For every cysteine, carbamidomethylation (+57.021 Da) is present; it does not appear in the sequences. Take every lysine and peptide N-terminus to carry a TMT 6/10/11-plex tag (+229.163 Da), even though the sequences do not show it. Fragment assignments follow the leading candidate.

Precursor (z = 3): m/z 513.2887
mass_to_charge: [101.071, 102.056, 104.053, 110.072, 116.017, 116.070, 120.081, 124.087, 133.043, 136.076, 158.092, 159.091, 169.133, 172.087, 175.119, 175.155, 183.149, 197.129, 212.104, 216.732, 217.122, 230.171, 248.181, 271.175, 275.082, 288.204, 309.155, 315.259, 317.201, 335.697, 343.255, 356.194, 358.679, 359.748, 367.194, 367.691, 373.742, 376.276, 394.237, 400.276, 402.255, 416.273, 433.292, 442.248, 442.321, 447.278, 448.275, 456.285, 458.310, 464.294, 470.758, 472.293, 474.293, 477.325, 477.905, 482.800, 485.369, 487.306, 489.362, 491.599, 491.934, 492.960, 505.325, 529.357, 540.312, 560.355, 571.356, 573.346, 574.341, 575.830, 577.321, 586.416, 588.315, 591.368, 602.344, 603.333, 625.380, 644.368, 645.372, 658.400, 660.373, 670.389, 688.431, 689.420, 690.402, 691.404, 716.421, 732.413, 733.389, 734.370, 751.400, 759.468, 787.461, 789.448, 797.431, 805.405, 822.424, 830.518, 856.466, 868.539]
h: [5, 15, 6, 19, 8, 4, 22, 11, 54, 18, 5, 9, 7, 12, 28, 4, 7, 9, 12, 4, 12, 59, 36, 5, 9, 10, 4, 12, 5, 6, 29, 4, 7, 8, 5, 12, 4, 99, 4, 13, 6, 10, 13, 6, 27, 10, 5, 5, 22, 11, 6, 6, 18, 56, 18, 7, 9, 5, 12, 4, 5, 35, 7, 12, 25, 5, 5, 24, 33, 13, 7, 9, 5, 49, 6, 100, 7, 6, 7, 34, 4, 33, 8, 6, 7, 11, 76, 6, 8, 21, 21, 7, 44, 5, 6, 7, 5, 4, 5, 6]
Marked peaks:
ion	m/z
y1 +K	376.276
y2 +T	477.325
y3 +N	591.368
y4 +C	751.400
b1 +L	343.255
b2 +M	474.293
b3 +E	603.333
b4 +L	716.421
b5 +A	787.461
y3-NH3	574.341
y4-H2O	733.389
y4-NH3	734.370
y4-H2O++	367.194
y4-NH3++	367.691
y5-NH3	805.405
b2-H2O	456.285
a1	315.259
a4	688.431
a5	759.468
internal-CN	275.082
imm. E	102.056
imm. M	104.053
imm. C(cam)	133.043
whole tag	230.171
Candidates:
1. LMELACNTK	secure
Formula: C60[13C]8H118N14[15N]2O19S2
Calculated monoisotopic mass: 1536.8410 Da
Precursor mass error: +2.1 ppm
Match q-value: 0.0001

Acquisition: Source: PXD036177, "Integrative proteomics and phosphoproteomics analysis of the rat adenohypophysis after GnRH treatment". Material from Rattus norvegicus was analysed. The sample: material: adenohypophysis; multiplexed conditions: negative control and GnRH (gonadorelin) treated. Proteins were cut into peptides with trypsin. Fragmentation by HCD; spectra measured on Q Exactive HF.